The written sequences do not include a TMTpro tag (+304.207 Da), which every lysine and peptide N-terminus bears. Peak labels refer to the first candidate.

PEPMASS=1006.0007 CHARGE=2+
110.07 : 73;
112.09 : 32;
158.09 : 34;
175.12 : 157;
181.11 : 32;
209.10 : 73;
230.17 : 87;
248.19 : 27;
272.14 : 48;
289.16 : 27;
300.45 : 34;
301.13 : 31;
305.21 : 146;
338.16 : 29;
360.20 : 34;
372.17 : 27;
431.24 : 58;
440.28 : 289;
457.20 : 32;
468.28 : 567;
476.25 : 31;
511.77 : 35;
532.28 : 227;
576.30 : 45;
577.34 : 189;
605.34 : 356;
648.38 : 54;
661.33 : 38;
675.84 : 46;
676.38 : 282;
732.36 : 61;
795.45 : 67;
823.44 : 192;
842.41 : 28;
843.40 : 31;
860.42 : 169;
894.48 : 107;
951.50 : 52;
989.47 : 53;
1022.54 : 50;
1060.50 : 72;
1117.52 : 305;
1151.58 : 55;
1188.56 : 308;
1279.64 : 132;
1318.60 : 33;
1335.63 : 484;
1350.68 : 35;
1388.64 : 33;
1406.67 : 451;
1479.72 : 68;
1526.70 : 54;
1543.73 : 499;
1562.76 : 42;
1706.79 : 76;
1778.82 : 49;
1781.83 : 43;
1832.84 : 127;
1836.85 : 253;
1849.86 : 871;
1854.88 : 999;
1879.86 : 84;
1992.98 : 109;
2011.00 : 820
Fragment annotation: immonium H (110.07) | immonium R-17 (112.09) | y1-17 (158.09) | y1 (175.12) | int HA-28 (181.11) | int HA (209.10) | y2-17 (272.14) | y2 (289.16) | cleaved tag (305.21) | y3 (360.20) | y4 (431.24) | a1 (440.28) | b1 (468.28) | y5 (532.28) | b8^2 (576.30) | a2 (577.34) | b2 (605.34) | a3 (648.38) | y6 (661.33) | b10^2 (675.84) | b3 (676.38) | y7 (732.36) | a4 (795.45) | b4 (823.44) | y8-18 (842.41) | y8-17 (843.40) | y8 (860.42) | b5 (894.48) | b6 (951.50) | y9 (989.47) | b7 (1022.54) | y10 (1060.50) | y11 (1117.52) | b8 (1151.58) | y12 (1188.56) | b9 (1279.64) | y13-17 (1318.60) | y13 (1335.63) | b10 (1350.68) | y14-18 (1388.64) | y14 (1406.67) | b11 (1479.72) | y15-17 (1526.70) | y15 (1543.73) | b12-18 (1562.76) | parent (2011.00)
Matches:
1. YHAFAGAEQAETAANR, almost certain, 99%
Mods: only the fixed ones | Molecular formula: C81[13C]7H132N24[15N]2O28 | Mass error: -0.6 ppm | Explained intensity: 70% | Cleavages seen: 15 of 15 | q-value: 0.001 | Observed mass: 2009.987 Da | Peptide ends: one end was not made by the enzyme | Residues the ladder does not order: none

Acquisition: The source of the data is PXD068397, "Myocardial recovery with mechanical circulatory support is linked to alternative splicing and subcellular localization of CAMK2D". Sample origin: Homo sapiens. enzyme=trypsin. Note that the instrument was Q Exactive HF-X. Note that fragments of known charge are reported as if singly charged.